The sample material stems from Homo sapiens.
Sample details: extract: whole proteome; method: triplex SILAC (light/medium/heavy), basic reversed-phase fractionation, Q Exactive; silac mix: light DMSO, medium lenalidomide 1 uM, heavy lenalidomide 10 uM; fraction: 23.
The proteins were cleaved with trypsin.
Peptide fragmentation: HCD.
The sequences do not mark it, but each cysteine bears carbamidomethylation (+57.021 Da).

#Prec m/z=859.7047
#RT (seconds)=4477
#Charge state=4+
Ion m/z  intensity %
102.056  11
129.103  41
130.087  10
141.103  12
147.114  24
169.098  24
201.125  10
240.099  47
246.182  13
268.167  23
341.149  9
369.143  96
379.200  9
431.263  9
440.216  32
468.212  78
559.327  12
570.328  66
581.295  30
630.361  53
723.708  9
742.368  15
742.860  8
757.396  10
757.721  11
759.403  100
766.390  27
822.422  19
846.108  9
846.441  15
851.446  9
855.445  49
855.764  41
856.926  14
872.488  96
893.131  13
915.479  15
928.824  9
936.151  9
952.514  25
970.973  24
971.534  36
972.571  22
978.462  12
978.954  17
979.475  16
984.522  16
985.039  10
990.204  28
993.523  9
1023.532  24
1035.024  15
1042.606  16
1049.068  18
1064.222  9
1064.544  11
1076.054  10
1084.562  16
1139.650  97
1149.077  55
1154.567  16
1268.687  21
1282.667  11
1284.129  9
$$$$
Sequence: (-17.03)-QQEVIADKQMSVKEDLDKVEPAVIEAQNAVK
Match confidence: 0.99
Modified residues: cyclisation to pyroglutamate on the N-terminus
Chemical formula: C148H247N39O52S
Monoisotopic mass: 3434.7603 Da
Explained intensity: 81%
Source protein: Cytoplasmic dynein 1 heavy chain 1 (DYNC1H1, Q14204)
Position in protein: 3267-3297
Measured neutral mass: 3434.790 Da
Residues the ladder does not order: Q1-Q2, D7-Q9, S11-K13, E14-D15, L16-D17, N28-A29
Peak assignments: y1 = 147.114, y2 = 246.182, y4 = 431.263, y5 = 559.327, y6 = 630.361, y7 = 759.403, y8 = 872.488, y10 = 1042.606, y11 = 1139.650, y11 2+ = 570.328, y12 = 1268.687, y18 2+ = 984.522, y25 3+ = 928.824, y26 3+ = 952.514, y27 3+ = 990.204, b2 = 240.099, b3 = 369.143, b4 = 468.212, b5 = 581.295, b9 = 1023.532, b10 = 1154.567, b15 2+ = 856.926, b17 2+ = 970.973, b18 2+ = 1035.024, b19 2+ = 1084.562, b20 2+ = 1149.077, b20 3+ = 766.390, b22 3+ = 822.422, b23 2+ = 1282.667, b23 3+ = 855.445, b24 3+ = 893.131, b25 3+ = 936.151, b29 3+ = 1064.222, y1-H2O = 129.103, y1-NH3 = 130.087, y7-NH3 = 742.368, b19-NH3 2+ = 1076.054, a3 = 341.149, a4 = 440.216, PA-CO internal = 141.103, PA internal = 169.098, PAV internal = 268.167, E immonium = 102.056